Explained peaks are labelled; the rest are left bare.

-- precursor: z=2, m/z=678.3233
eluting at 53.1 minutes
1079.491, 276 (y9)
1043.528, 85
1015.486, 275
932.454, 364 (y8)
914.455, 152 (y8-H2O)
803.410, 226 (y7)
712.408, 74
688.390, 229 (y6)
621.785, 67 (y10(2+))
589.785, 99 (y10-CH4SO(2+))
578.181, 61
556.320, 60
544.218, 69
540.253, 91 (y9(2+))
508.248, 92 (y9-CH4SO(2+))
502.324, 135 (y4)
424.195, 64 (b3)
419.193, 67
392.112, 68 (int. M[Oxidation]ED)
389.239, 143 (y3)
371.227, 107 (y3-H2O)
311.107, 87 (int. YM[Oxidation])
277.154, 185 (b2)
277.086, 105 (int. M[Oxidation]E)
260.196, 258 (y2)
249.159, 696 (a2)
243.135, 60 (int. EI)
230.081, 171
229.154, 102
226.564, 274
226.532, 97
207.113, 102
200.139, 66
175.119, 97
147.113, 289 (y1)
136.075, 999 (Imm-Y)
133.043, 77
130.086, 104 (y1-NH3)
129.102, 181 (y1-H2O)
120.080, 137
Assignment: LYM[Oxidation]EDGEIELK
ID confidence: 99%
Intensity explained: 74%
Cleavages seen: 9 of 10
Organism: Fervidobacterium changbaicum
Measured neutral mass: 1354.632 Da

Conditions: Sample species: Fervidobacterium changbaicum. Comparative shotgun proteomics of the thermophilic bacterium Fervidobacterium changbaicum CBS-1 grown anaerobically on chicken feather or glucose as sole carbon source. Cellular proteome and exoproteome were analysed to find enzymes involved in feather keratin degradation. Conditions of this sample: strain: CBS-1; genome: CP026721. For digestion, trypsin was used. These spectra were measured on Orbitrap Exploris 480.